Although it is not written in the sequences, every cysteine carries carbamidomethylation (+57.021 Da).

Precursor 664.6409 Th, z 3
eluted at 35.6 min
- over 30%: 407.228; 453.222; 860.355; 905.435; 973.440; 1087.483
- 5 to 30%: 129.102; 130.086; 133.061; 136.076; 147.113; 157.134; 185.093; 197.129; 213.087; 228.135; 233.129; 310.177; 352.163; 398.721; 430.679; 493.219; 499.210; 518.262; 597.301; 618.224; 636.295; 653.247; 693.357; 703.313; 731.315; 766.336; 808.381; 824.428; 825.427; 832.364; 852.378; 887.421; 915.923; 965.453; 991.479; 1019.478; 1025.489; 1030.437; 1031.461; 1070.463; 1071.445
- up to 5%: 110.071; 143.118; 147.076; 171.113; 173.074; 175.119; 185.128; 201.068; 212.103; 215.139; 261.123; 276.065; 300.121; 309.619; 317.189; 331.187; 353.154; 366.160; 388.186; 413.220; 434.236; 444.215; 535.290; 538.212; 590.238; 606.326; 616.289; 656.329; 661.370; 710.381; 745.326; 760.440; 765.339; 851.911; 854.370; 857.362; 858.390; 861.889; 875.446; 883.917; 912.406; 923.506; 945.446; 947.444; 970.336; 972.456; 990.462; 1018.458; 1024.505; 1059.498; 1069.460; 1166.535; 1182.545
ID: DCDRAIEINPDSAQPYK - 99%
Elemental formula: C83H130N24O31S; Precursor mass error: -2.3 ppm; Matched intensity: 66%; Backbone bonds with an ion: 13 of 16; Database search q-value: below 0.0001; Residues the ladder does not order: D1-C2, D3-A5
Peaks accounted for: 129.102 = y1-H2O, 130.086 = y1-NH3, 136.076 = imm(Y), 147.076 = y2-NH3^2+, 147.113 = y1, 157.134 = int. AI-CO, 185.093 = int. PD-CO, 185.128 = int. AI, 212.103 = int. NP, 213.087 = int. PD, 228.135 = int. IN, 233.129 = int. PY-CO, 261.123 = int. PY, 276.065 = b2, 300.121 = int. PDS, 309.619 = b5^2+, 310.177 = y2, 366.160 = b6^2+, 407.228 = y3, 430.679 = b7^2+, 444.215 = y8-H2O^2+, 453.222 = y8^2+, 518.262 = y4-NH3, 535.290 = y4, 590.238 = a5, 606.326 = y5, 618.224 = b5, 693.357 = y6, 731.315 = b6, 808.381 = y7, 832.364 = a7, 860.355 = b7, 887.421 = y8-H2O, 905.435 = y8, 945.446 = a8, 973.440 = b8, 1019.478 = y9, 1070.463 = b9-NH3, 1087.483 = b9, 1166.535 = b10-H2O

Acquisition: Species in the dataset: Homo sapiens and Mus musculus. Recorded for this sample: strain: C57BL/6; material: cerebellum; genotype: Sacs knockout; extract: whole tissue lysate (8 M urea); method: Orbitrap Exploris 480. The protein sample was treated with trypsin for digestion. Fragmentation | HCD.